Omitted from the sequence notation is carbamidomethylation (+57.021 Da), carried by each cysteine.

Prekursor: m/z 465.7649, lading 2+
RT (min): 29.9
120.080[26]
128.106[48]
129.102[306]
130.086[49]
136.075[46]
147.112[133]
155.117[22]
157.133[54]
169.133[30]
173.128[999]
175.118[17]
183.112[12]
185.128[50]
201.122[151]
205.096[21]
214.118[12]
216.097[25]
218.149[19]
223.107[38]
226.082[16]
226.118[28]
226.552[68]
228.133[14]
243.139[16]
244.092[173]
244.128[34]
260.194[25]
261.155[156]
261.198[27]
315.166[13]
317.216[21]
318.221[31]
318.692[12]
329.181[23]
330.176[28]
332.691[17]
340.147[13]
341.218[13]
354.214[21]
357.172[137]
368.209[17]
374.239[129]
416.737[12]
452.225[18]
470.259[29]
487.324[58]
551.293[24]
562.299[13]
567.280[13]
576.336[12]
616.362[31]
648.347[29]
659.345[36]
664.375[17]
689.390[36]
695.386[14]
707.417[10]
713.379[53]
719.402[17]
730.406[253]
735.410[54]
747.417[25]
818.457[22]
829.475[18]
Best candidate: TVNEILNK - very high
Chemical formula: C40H71N11O14
Error: -3.2 ppm
Matched intensity: 72%
Protein: Aspartyl/glutamyl-tRNA(Asn/Gln) amidotransferase subunit B (gatB, H9UEJ8)
Taxon: Fervidobacterium pennivorans
Order not shown by the fragments: none
Peak identities: a2 (173.128), y1-18 (129.102), y6 (730.406), NE internal (244.092), y2 (261.155), b2 (201.122), NEI internal (357.172), y1 (147.112), y3 (374.239), y4 (487.324), y6-17 (713.379), y1-17 (130.086), y2-17 (244.128), y5 (616.362), NEIL internal (470.259), NE-28 internal (216.097), y7 (829.475), NE-18 internal (226.082), LN internal (228.133), b3 (315.166), ILN internal (341.218), VN internal (214.118), b2-18 (183.112)

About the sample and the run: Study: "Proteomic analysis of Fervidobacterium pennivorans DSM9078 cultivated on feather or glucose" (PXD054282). Organism of origin: Fervidobacterium pennivorans DSM 9078. Protease for the digest: trypsin. Note that the instrument was Orbitrap Exploris 480.